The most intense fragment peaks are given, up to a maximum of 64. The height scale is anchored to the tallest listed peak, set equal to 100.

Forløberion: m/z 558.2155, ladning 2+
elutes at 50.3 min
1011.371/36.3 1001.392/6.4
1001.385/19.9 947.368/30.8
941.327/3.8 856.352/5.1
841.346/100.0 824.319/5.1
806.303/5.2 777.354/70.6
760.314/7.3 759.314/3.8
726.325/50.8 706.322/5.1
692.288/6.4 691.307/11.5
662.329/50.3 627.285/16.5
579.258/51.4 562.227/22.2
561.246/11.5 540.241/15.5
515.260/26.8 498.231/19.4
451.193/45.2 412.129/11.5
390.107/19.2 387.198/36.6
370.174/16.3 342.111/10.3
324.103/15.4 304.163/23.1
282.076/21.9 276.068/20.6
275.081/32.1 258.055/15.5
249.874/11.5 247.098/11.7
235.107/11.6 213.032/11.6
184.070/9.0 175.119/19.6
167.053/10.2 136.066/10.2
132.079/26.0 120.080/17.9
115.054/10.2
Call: NC[Carbamidomethyl]DFQM[Oxidation]ER 0.99
Modifications: carbamidomethylation on C2 and oxidation on M6 | Calculated mass: 1114.4172 Da | Error: -0.7 ppm | Matched intensity: 62% | Measured neutral mass: 1114.416 Da | Residues the ladder does not order: none
Matched peaks: 120.080 imm F, 175.119 y1, 258.055 b2-NH3, 275.081 b2, 304.163 y2, 387.198 y3-CH4SO, 390.107 b3, 451.193 y3, 515.260 y4-CH4SO, 561.246 y4-H2O, 562.227 y4-NH3, 579.258 y4, 662.329 y5-CH4SO, 726.325 y5, 777.354 y6-CH4SO, 824.319 y6-NH3, 841.346 y6, 941.327 b7, 1001.385 y7

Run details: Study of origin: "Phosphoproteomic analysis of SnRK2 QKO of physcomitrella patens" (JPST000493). Recorded for this sample: organism: Physcomitrella patens. The protease used was trypsin. Instrument of acquisition: TripleTOF 5600.